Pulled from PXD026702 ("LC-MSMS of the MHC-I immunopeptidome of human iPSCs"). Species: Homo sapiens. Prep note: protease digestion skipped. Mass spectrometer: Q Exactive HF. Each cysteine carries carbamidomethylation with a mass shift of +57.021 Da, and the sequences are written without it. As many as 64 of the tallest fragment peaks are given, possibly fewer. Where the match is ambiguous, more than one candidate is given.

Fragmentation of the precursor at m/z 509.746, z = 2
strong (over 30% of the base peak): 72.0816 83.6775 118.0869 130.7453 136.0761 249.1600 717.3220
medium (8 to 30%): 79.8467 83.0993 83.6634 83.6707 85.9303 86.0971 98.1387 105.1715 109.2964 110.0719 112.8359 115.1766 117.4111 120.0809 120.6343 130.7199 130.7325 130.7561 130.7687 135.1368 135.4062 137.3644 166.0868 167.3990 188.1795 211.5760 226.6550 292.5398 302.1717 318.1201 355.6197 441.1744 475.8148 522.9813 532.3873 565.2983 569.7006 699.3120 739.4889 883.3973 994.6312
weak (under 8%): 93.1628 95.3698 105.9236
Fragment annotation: y1+ at 118.0869, b3+ at 302.1717, b6+ at 717.3220, b6-H2O+ at 699.3120, b8-H2O+ at 883.3973, Imm-V at 72.0816, Imm-L/I at 86.0971, Imm-H at 110.0719, Imm-Y at 136.0761
Match: ITSDYHSPV (confidence 0.40)
Precursor neutral mass: 1017.477 Da